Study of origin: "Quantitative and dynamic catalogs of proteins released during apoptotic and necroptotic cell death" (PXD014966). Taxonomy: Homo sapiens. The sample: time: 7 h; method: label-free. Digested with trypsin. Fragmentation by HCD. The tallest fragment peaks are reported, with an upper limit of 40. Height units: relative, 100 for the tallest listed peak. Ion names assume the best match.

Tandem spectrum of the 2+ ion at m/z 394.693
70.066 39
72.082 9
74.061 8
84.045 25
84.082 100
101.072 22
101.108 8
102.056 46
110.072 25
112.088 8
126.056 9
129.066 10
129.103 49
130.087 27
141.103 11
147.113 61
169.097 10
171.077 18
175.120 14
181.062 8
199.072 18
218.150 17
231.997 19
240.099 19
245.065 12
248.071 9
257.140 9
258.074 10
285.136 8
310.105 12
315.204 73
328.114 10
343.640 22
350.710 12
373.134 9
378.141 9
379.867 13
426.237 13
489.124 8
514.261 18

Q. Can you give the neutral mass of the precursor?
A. Mass (neutral) 787.371 Da, computed as (m/z − 1.00728) × 2.

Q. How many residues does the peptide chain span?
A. It has 7 residues.

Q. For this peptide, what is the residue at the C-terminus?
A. Lysine, i.e. K.

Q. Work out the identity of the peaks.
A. imm. P = 70.066 | imm. E-H2O = 84.045 | imm. K-NH3 = 84.082 | imm. Q = 101.072 | imm. K = 101.108 | a1 = 102.056 | y1-H2O = 129.103 | y1-NH3 = 130.087 | y1 = 147.113 | b2-H2O = 199.072 | y2 = 218.150 | y3 = 315.204 | b3-H2O = 328.114 | y4-NH3 = 426.237

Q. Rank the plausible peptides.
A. ESEQPAK (90%)

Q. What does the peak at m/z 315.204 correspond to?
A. That's y3 at m/z 315.204, in other words the last 3 residues (PAK), charge 1+.